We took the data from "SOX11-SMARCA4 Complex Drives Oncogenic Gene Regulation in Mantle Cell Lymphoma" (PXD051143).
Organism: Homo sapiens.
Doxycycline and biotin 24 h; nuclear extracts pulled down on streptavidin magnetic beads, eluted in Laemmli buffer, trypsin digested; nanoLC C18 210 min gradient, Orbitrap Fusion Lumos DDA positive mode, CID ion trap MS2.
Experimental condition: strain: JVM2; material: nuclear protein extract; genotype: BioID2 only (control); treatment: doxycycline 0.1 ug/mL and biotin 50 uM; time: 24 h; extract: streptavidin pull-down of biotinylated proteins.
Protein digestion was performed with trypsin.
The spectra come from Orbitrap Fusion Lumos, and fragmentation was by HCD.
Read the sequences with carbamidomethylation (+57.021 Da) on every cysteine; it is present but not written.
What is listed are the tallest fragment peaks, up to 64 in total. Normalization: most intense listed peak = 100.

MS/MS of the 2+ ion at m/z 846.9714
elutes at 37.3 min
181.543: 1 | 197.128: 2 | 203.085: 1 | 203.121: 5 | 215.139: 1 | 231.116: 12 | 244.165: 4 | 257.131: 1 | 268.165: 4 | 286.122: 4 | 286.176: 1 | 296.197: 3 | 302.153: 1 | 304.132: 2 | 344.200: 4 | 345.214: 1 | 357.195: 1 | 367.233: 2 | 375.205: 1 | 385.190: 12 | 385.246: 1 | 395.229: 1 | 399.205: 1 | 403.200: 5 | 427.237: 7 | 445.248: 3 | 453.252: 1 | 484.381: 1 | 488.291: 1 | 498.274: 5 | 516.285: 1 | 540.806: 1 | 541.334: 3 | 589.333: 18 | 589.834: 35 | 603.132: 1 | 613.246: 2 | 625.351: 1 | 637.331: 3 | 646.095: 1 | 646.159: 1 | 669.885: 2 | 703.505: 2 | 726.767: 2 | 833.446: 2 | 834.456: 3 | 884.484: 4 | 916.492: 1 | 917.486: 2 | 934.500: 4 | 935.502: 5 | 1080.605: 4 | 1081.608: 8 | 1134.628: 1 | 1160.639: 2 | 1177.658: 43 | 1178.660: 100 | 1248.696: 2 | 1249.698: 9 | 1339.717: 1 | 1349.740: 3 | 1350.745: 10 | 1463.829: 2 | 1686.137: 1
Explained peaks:
  1177.66 y11+
  589.33 y11++
  231.12 b2+
  427.24 b4-H2O+
  498.27 b5-H2O+
  203.12 a2+
  1080.61 y10+
  884.48 y8+
  344.20 b3+
  268.17 int. ITA-H2O
  244.17 y2+
  637.33 int. PPVTNQ
  541.33 y5+
  445.25 b4+
  1349.74 y13+
  1160.64 y11-NH3+
  1248.70 y12+
  488.29 a5+
  516.29 b5+
  540.81 y10++
  385.25 int. VITA
  286.18 int. ITA
  395.23 int. PPVT
  345.21 y3+
Best hit: MVITAPPVTNQPVTPK - 0.99
Calculated monoisotopic mass: 1691.9280 Da
Error: +0.1 ppm
Share of listed intensity explained: 36%
Bond coverage: 9 of 15
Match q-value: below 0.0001
Source protein: Transcription initiation factor TFIID subunit 8 (TAF8, Q7Z7C8)
Location: 117-132
Organism: Homo sapiens
Measured neutral mass: 1691.928 Da